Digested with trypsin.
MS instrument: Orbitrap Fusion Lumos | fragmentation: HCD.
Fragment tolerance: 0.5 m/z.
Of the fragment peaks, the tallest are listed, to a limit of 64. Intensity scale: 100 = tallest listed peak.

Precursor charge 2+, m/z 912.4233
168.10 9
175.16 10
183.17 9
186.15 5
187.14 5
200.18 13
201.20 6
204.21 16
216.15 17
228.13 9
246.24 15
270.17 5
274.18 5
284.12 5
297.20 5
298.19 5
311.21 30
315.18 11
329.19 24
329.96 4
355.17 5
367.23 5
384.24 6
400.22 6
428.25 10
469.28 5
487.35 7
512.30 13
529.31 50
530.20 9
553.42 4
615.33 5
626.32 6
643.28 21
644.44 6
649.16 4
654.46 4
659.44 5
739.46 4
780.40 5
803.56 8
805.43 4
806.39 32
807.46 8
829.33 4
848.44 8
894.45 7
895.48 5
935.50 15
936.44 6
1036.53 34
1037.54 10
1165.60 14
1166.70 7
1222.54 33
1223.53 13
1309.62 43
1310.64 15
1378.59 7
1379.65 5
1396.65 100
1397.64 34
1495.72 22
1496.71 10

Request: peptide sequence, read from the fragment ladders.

Precursor (2+) at m/z 912.4233: neutral mass 1822.832 Da.

y ions, from the C-terminus, starting at water plus a proton (19.018):
y1 175.16: +156.14 = R
y2 246.24: +71.08 = A
y(n) 529.31: +283.07 = a gap, perhaps P + W
y(n) 643.28: +113.97 = N
y(n) 806.39: +163.11 = Y
y(n) 935.50: +129.11 = E
y(n) 1036.53: +101.03 = T
y(n) 1165.60: +129.07 = E
y(n) 1222.54: +56.94 = G
y(n) 1309.62: +87.08 = S
y(n) 1396.65: +87.03 = S
y(n) 1495.72: +99.07 = V
Between the last y ion and the whole peptide (MH+): 328.12 = an unread stretch

Reading the b ions from the N-terminus, with a proton (1.007) as the start:
b2 201.20: +200.19 = a gap, perhaps A + E, or C + P, or L/I + S, or T + V
b3 329.19: +127.99 = K/Q
b4 428.25: +99.06 = V
b(n) 659.44: +231.19 = a gap, perhaps C + K/Q

Combined: [gap 200.19](K/Q)VSSGETEYN[gap 283.07]AR. These steps give only the mass of each gap.

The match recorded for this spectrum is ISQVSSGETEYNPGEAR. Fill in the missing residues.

The gap of 200.19 is IS, calculated 200.116.
The gap of 283.07 is PGE, calculated 283.117.
The whole peptide comes to 1822.833 Da, against 1822.832 measured.

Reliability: 0.99
Assignments:
- y1, 175.16
- b2-H2O, 183.17
- b2, 201.20
- y2-H2O, 228.13
- y2, 246.24
- b3-H2O, 311.21
- b3, 329.19
- a4, 400.22
- b4, 428.25
- a5, 487.35
- y5-NH3, 512.30
- y5, 529.31
- y5 M+1, 530.20
- y6-NH3, 626.32
- y6, 643.28
- y6 M+1, 644.44
- b7, 659.44
- y14-H2O²⁺, 739.46
- y7, 806.39
- y7 M+1, 807.46
- y8, 935.50
- y8 M+1, 936.44
- y9, 1036.53
- y9 M+1, 1037.54
- y10, 1165.60
- y10 M+1, 1166.70
- y11, 1222.54
- y11 M+1, 1223.53
- y12, 1309.62
- y12 M+1, 1310.64
- y13-H2O, 1378.59
- y13, 1396.65
- y13 M+1, 1397.64
- y14, 1495.72
- y14 M+1, 1496.71